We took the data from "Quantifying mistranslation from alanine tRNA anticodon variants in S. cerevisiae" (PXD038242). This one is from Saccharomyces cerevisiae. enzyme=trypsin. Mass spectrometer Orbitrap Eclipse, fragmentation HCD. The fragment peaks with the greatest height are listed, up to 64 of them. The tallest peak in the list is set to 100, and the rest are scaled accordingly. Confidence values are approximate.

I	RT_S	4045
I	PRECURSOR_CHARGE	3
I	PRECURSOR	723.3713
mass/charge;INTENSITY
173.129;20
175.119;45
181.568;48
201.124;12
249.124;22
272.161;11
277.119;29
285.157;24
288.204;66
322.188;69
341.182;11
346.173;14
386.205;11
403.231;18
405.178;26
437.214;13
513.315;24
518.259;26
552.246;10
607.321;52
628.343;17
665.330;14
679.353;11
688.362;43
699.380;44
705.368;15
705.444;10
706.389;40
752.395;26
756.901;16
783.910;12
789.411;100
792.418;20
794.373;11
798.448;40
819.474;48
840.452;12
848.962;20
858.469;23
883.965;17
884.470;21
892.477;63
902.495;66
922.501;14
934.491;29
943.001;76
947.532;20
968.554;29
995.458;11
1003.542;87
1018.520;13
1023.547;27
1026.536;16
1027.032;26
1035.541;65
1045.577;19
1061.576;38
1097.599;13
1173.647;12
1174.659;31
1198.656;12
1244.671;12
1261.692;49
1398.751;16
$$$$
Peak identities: y1 +R at 175.119, y2 +I at 288.204, y3 +D at 403.231, y4 +D at 518.259, y5 +K(ac) at 688.362, y6 +T at 789.411, y7 +L at 902.495, y8 +T at 1003.542, y9 +K(ac) at 1173.647, y12(2+) +ENS at 752.395, b2 +FE at 277.119, b3 +Q at 405.178, b4 +F at 552.246, b5 +L at 665.330, b6 +E at 794.373, b8 +NS at 995.458, y3-NH3 at 386.205, y11-NH3(2+) at 679.353, a2 at 249.124
Candidate: FEQFLENSK(ac)TLTK(ac)DDIR
How sure: 0.90
Next best: n/a
Elemental formula: C96H150N24O33
Calculated mass: 2167.0797 Da
Bonds covered: 14 of 16
Order not fixed by the main ion series: F1-E2, N7-S8